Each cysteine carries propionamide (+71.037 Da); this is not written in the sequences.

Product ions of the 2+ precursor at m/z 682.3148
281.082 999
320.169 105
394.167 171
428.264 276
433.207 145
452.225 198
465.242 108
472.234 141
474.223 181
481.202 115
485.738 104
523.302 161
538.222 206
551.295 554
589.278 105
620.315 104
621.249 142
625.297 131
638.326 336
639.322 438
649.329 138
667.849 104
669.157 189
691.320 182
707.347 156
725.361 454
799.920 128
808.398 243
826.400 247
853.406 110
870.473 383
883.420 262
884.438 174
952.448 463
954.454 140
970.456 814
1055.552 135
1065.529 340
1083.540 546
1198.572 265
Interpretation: HLSNVSSTGSIDM[+15.9949], probability 99%
PTMs: oxidation on M13
Formula: C54H90N16O23S
Precursor error: +4.8 ppm
Intensity explained: 73%
Protein: Microtubule-associated protein tau (MAPT, P10636)
Taxon: Homo sapiens
Observed mass: 1362.615 Da
Cleavage: one end was not made by the enzyme
Residues whose order the peaks leave open: H1-N4
Marked peaks:
* 281.082 = y2
* 320.169 = b3-H2O
* 394.167 = y3
* 433.207 = b9-H2O²⁺
* 452.225 = b4
* 474.223 = y5-CH4SO
* 481.202 = y4
* 485.738 = b10²⁺
* 523.302 = a5
* 538.222 = y5
* 551.295 = b5
* 620.315 = b6-H2O
* 621.249 = y6-H2O
* 638.326 = b6
* 707.347 = b7-H2O
* 725.361 = b7
* 808.398 = b8-H2O
* 826.400 = b8
* 883.420 = b9
* 952.448 = b10-H2O
* 970.456 = b10
* 1055.552 = a11
* 1065.529 = b11-H2O
* 1083.540 = b11
* 1198.572 = b12

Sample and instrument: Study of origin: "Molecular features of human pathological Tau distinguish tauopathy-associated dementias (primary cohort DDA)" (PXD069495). The sample is from Homo sapiens. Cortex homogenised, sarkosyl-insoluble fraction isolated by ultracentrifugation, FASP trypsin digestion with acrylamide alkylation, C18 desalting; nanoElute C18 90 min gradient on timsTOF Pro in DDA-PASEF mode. Digested with trypsin. Mass spectrometer used: timsTOF Pro.